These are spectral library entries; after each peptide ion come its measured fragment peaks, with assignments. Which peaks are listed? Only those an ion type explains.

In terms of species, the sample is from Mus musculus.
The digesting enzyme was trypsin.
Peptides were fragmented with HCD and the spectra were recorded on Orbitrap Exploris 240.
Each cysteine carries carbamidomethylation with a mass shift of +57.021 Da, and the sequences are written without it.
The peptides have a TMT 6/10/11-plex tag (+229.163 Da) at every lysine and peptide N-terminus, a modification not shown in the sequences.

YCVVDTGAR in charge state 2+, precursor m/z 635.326
112.087 5 immonium R-NH3
158.092 10 y1-NH3
159.076 2 int TG
175.119 30 y1
215.102 2 int VD
229.129 6 y2-NH3
230.113 3 int TGA
230.170 34 tag ion
232.111 3 int CV-CO
260.106 3 int CV
286.151 7 y3-NH3
303.177 4 y3
359.174 2 int CVV
365.239 11 a1
386.214 3 y4-H2O
387.198 8 y4-NH3
393.233 16 b1
404.225 100 y4
474.201 2 int CVVD
502.225 4 y5-NH3
519.251 4 y5
525.269 4 a2
553.264 22 b2
618.320 6 y6
624.337 10 a3
626.321 4 p-H2O(2+)
652.332 25 b3
717.389 5 y7
751.400 15 b4
866.427 61 b5
877.419 17 y8
939.482 2 a6
967.474 6 b6
1006.485 2 b7-H2O
1024.497 10 b7
Confidence: 0.99

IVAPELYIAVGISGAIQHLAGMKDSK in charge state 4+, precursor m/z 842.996
110.071 5 immonium H
136.075 90 immonium Y
230.170 12 tag ion
249.160 5 int LY-CO
277.154 5 int LY
343.254 5 b1
376.275 18 y1
442.322 7 b2
463.308 20 y2
513.359 25 b3
562.331 6 y6(2+)
597.849 11 y7(2+)
634.361 4 y14(3+)
654.391 11 y8(2+)
722.920 21 y9(2+)
739.455 57 b5
777.943 4 y10-H2O(2+)
778.436 9 y10-NH3(2+)
786.949 15 y10(2+)
824.544 5 a6
852.539 100 b6
907.521 19 y13(2+)
917.585 6 y4-H2O
935.594 4 y4
951.037 34 y14(2+)
987.605 4 a7
1007.579 10 y15(2+)
1015.602 62 b7
1036.090 40 y16(2+)
1085.623 16 y17(2+)
1121.142 16 y18(2+)
1123.654 13 y6
1128.686 8 b8
1194.692 21 y7
1199.724 11 b9
1289.767 10 y8-H2O
1290.769 12 y8-H2O 13C
1307.775 12 y8
1444.836 10 y9
Confidence: 0.99